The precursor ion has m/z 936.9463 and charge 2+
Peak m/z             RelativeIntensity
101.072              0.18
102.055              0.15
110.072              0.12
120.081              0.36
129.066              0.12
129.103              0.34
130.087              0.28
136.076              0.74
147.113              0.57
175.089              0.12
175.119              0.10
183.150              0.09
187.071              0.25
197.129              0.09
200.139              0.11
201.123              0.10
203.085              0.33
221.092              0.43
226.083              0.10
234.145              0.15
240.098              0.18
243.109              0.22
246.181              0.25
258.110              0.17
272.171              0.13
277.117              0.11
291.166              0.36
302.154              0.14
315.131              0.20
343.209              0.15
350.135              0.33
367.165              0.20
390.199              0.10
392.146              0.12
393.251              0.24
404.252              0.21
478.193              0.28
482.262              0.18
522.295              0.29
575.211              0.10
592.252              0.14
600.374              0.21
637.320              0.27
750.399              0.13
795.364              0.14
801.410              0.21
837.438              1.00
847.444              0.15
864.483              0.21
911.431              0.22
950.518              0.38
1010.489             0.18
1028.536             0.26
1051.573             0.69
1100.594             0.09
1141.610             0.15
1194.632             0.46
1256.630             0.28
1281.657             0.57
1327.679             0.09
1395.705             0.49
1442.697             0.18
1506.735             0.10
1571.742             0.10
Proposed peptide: YGEQNSE(me)TISLDEFVK, fairly confident
Mods: methylation on E7
Monoisotopic mass: 1871.8789 Da
Precursor mass error: -0.4 ppm
Intensity explained: 67%
Bond coverage: 14 of 15
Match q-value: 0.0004
Protein match: Threonine--tRNA ligase 1 (thrS, P18255)
Observed mass: 1871.878 Da
Stretches of unproven order: Y1-G2
Marked peaks:
y1 147.113
y2 246.181
y3 393.251
y4 522.295
y5 637.320
y6 750.399
y7 837.438
y8 950.518
y9 1051.573
y10 1194.632
y11 1281.657
y12 1395.705
b2 221.092
b3 350.135
b4 478.193
y1-H2O 129.103
y1-NH3 130.087
y13-NH3 1506.735
b2-H2O 203.085
b5-NH3 575.211
internal GE 187.071
internal IS 201.123
internal EQ-H2O 240.098
internal QN 243.109
internal EQ 258.110
internal EF 277.117
internal GEQ 315.131
internal DEF 392.146
Imm-Q 101.072
Imm-E 102.055
Imm-F 120.081
Imm-Y 136.076

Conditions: The sample analysed here came from Bacillus subtilis subsp. subtilis str. 168. Conditions of this sample: strain: 168. The peptides come from proteins digested with trypsin. Spectra were acquired on Q Exactive.